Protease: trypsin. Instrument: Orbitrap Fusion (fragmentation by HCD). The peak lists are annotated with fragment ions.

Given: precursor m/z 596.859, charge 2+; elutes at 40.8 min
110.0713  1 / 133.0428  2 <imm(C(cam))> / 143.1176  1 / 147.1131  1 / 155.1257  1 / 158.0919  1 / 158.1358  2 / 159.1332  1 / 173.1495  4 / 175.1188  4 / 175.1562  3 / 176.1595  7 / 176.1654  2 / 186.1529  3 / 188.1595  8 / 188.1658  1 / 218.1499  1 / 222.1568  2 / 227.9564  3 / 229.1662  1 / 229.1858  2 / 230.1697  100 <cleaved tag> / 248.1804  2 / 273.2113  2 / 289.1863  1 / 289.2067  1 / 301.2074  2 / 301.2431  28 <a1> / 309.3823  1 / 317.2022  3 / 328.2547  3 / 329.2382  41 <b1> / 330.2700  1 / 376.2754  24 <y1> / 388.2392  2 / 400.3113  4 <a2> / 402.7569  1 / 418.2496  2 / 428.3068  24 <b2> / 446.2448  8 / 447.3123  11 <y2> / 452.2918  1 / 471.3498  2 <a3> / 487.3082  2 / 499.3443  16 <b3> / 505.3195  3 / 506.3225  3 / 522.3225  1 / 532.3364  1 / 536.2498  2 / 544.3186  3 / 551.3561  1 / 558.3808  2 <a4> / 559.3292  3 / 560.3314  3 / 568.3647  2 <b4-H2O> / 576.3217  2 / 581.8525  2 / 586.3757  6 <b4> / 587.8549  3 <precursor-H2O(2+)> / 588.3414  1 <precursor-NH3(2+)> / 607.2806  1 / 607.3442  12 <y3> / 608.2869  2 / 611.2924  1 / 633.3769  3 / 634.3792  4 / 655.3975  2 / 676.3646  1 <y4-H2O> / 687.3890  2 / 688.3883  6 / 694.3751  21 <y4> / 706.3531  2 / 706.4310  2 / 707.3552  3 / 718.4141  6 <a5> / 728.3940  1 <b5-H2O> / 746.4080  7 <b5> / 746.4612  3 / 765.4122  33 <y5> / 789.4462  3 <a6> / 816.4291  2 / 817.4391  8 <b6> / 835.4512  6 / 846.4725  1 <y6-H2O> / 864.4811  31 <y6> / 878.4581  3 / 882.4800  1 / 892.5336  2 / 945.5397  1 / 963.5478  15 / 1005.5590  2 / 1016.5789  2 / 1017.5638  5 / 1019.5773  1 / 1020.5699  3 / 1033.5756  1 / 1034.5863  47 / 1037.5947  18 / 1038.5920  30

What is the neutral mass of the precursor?
The calculation (m/z − 1.00728) × 2 returns 1191.703 Da.

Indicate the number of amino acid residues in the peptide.
Length: 7 residues.

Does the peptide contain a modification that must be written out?
Yes. To report: a TMT 6/10/11-plex tag on the N-terminus, carbamidomethylation on C5 and a TMT 6/10/11-plex tag on K7.

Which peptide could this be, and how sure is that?
(tmt)-VVASC(cam)AK(tmt)
ID confidence: 0.99

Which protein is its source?
ribose-5-phosphate isomerase (CG30410, A9UNB7), residues 154 to 160; the same sequence is also encoded elsewhere (other genes: 1).

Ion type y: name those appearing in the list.
y1, y2, y3, y4, y5 and y6.

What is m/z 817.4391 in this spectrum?
m/z 817.4391 corresponds to b6, i.e. the first 6 residues (VVASCA), charge 1+.